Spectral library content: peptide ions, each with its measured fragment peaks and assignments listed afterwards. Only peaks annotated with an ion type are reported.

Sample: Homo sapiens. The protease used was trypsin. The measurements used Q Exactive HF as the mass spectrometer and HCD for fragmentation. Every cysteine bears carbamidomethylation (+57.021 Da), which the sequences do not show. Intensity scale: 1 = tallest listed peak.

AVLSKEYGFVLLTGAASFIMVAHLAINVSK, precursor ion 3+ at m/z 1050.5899
120.081 : 0.85 Imm-F / 129.103 : 0.88 y1-H2O / 136.076 : 0.40 Imm-Y / 143.118 : 0.43 a2 / 147.113 : 0.55 y1 / 171.113 : 0.71 b2 / 216.134 : 0.70 y2-H2O / 234.145 : 0.71 y2 /
284.198 : 0.42 b3 / 371.229 : 0.36 b4 / 447.258 : 0.61 y4 / 604.341 : 0.47 b11^2+ / 628.368 : 0.72 b6 / 631.382 : 0.59 y6 / 730.913 : 0.50 b14-H2O^2+ / 744.468 : 0.38 y7 /
791.433 : 0.55 b7 / 881.525 : 0.77 y8 / 915.507 : 0.32 y18^2+ / 952.562 : 0.98 y9 / 995.521 : 0.52 b9 / 1094.593 : 0.94 b10 / 1182.673 : 1.00 y11 / 1207.677 : 0.71 b11 /
1295.754 : 0.81 y12 / 1320.749 : 0.45 b12 / 1442.828 : 0.41 y13 / 1529.859 : 0.71 y14 / 1600.898 : 0.34 y15 / 1601.909 : 0.38 y15 M+1 / 1728.954 : 0.51 y17 / 1830.020 : 0.39 y18
ID confidence: confident, 99%